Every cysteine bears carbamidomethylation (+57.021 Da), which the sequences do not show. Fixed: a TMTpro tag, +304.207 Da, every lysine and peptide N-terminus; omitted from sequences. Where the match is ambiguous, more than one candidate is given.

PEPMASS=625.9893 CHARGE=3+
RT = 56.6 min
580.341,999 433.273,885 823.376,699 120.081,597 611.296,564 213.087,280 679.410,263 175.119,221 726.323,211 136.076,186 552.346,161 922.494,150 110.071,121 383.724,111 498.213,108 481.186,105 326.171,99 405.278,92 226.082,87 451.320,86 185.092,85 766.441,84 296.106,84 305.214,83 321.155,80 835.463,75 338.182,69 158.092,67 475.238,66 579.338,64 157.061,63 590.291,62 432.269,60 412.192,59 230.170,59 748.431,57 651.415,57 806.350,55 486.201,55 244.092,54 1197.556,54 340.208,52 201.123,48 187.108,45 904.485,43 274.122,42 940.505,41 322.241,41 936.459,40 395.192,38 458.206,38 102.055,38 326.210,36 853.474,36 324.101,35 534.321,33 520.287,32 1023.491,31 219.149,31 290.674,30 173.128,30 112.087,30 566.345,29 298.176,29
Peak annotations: 175.119 = y1 +R | 338.182 = y2 +Y | 498.213 = y3 +C | 611.296 = y4 +I | 726.323 = y5 +D | 823.376 = y6 +P | 412.192 = y6^2 | 936.459 = y7 +L | 1023.491 = y8 +S | 1197.556 = y10 +SS | 433.273 = b1 +Q | 580.341 = b2 +F | 679.410 = b3 +V | 766.441 = b4 +S | 853.474 = b5 +S | 940.505 = b6 +S | 158.092 = y1-NH3 | 321.155 = y2-NH3 | 481.186 = y3-NH3 | 806.350 = y6-NH3 | 748.431 = b4-H2O | 835.463 = b5-H2O | 922.494 = b6-H2O | 405.278 = a1 | 552.346 = a2 | 651.415 = a3 | 173.128 = int(SL-CO) | 185.092 = int(PD-CO) | 187.108 = int(VS) | 201.123 = int(SL) | 213.087 = int(PD) | 274.122 = int(IC) | 296.106 = int(CY-CO) | 298.176 = int(SLP) | 324.101 = int(CY) | 326.171 = int(LPD) | 486.201 = int(PDIC) | 112.087 = imm. R-NH3 | 120.081 = imm. F | 136.076 = imm. Y | 305.214 = tag ion
Candidate: QFVSSSLPDICYR [almost certain, 99%]
Elemental formula: C77[13C]7H131N19[15N]2O25S; Cleavages seen: 12 of 12; Protein's organism: Homo sapiens; Precursor neutral mass: 1874.946 Da; Specificity: one end was not made by the enzyme; Stretches of unproven order: none

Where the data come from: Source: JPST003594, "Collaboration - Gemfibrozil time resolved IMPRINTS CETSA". The biological material was derived from Homo sapiens. Sample details: strain: PC3; fraction: 12. For digestion, trypsin was used. Instrument = Q Exactive; fragmentation = HCD.